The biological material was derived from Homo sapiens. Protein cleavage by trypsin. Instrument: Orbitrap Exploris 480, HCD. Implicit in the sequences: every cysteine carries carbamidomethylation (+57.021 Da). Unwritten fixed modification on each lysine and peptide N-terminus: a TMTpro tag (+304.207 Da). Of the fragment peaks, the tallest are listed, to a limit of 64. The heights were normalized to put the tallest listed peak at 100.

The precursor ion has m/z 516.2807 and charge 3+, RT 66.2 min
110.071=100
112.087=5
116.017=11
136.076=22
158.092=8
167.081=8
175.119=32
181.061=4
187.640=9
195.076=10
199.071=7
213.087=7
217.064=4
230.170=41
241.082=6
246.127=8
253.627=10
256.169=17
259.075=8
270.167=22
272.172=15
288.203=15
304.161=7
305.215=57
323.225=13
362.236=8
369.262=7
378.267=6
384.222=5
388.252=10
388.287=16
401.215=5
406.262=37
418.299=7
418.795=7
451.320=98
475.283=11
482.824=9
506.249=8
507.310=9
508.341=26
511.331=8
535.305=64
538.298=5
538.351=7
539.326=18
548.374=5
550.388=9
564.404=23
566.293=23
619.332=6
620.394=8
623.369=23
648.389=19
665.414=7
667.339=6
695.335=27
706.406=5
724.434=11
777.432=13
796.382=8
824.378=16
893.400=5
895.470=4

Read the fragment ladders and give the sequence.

For the precursor at m/z 516.2807 in charge state 3+, the neutral mass is 1545.820 Da.

Stepping through the y ions from the C-terminus, beginning from water plus a proton (19.018):
y1 451.320: +432.302 = K(+304.21)
y2 508.341: +57.021 = G
y3 623.369: +115.028 = D
Step from the final y ion to the whole peptide (MH+): 923.46 = an unresolved gap

b series | from N-terminus | start H+ (1.007):
b1 406.262: +405.255 = T with the terminal +304.21
b2 535.305: +129.043 = E
b3 648.389: +113.084 = L/I
b4 777.432: +129.043 = E

Given the precursor mass, the b ion at 777.432 and the y ion at 623.369 break bonds that are 147.03 apart: M(+15.99)

The peptide in the match is TEIEM(+15.99)DGK, at 1545.821 Da by calculation. Note that the steps do not separate L from I.

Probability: 99%
Ion assignments:
y1	451.320
b2	535.305
tag ion	305.215
b1	406.262
y2	508.341
y3	623.369
b3	648.389
b4	777.432
a2	507.310
a3	620.394
a1	378.267
y4-CH4SO	706.406